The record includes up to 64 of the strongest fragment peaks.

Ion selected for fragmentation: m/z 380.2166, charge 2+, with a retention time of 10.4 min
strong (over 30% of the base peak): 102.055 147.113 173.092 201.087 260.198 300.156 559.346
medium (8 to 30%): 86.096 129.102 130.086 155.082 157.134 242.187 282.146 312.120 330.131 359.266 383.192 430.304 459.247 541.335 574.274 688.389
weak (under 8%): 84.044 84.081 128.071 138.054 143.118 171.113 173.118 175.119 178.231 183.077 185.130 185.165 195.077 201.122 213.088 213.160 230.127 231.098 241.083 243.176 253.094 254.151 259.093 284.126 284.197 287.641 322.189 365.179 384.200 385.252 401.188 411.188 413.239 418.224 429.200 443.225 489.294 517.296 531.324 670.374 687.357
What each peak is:
  147.113 y1
  260.198 y2
  359.266 y3
  430.304 y4
  559.346 y5
  688.389 y6
  201.087 b2
  330.131 b3
  129.102 y1-H2O
  130.086 y1-NH3
  242.187 y2-H2O
  541.335 y5-H2O
  670.374 y6-H2O
  183.077 b2-H2O
  312.120 b3-H2O
  173.092 a2
  143.118 AV-CO internal
  171.113 AV internal
  185.165 VL-CO internal
  213.160 VL internal
  231.098 EE-CO internal
  241.083 EE-H2O internal
  259.093 EE internal
  282.146 EAV-H2O internal
  284.197 AVL internal
  300.156 EAV internal
  413.239 EAVL internal
  429.200 EEAV internal
  84.044 E-H2O immonium
  84.081 K-NH3 immonium
  86.096 L/I immonium
  102.055 E immonium
Best match: AEEAVLK (99%)
PTMs: none | Molecular formula: C33H58N8O12 | Error: +1.6 ppm | Bonds covered: 6 of 6 | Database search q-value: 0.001 | Neutral mass: 758.419 Da | Residues whose order the peaks leave open: none

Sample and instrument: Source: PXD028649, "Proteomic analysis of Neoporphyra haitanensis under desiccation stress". The sample derives from Pyropia haitanensis. Conditions of this sample: material: thalli; treatment: desiccation to 5% relative water content. The digest was prepared with trypsin. Spectra were recorded on Orbitrap Fusion Lumos using HCD fragmentation.